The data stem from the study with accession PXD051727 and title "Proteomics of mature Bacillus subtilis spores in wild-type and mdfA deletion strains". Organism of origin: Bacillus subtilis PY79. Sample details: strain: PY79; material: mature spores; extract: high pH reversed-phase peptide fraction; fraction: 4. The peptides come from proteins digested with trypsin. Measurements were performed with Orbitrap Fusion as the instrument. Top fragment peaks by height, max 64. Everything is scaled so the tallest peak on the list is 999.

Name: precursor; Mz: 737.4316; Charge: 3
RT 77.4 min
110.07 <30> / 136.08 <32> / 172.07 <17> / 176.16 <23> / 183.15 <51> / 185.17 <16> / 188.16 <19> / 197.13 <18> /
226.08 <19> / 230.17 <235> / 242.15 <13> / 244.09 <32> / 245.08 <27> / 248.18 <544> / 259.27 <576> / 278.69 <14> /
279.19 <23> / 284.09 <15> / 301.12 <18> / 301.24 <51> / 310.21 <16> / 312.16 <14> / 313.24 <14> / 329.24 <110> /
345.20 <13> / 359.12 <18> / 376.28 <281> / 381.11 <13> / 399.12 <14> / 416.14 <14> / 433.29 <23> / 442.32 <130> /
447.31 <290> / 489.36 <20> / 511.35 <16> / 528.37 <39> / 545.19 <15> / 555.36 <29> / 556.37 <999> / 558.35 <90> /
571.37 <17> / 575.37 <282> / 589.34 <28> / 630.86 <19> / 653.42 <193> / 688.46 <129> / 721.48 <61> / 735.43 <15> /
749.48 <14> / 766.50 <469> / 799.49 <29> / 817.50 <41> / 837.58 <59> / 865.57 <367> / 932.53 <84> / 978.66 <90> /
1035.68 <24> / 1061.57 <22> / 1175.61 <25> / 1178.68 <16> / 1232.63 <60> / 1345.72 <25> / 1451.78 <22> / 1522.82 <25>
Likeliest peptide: [+229.1629]-VLNPIVIGNEN[+0.9840]EIQAK[+229.1629] 0.99
Chemical formula: C93[13C]8H170N22[15N]2O30 | Theoretical neutral mass: 2209.2724 Da | Precursor error: +0.3 ppm | Intensity explained: 72% | Protein match: Phosphate acetyltransferase (pta, P39646) | Location: 41-56 | Taxon: Bacillus subtilis | Measured neutral mass: 2209.273 Da
Assignments: {"172.07": "internal GN", "226.08": "internal NE-H2O", "230.17": "cleaved tag", "242.15": "internal IQ", "244.09": "internal NE", "245.08": "internal EN[+0.9840]", "301.12": "internal GNE", "301.24": "a1", "310.21": "internal PIV", "329.24": "b1", "359.12": "internal NEN[+0.9840]", "376.28": "y1", "416.14": "internal GNEN[+0.9840]", "442.32": "b2", "447.31": "y2", "528.37": "a3", "556.37": "b3", "558.35": "y3-NH3", "575.37": "y3", "653.42": "b4", "688.46": "y4", "749.48": "b5-NH3", "766.50": "b5", "799.49": "y5-H2O", "817.50": "y5", "837.58": "a6", "865.57": "b6", "932.53": "y6", "978.66": "b7", "1035.68": "b8", "1061.57": "y7", "1175.61": "y8", "1232.63": "y9", "1345.72": "y10", "1522.82": "b12"}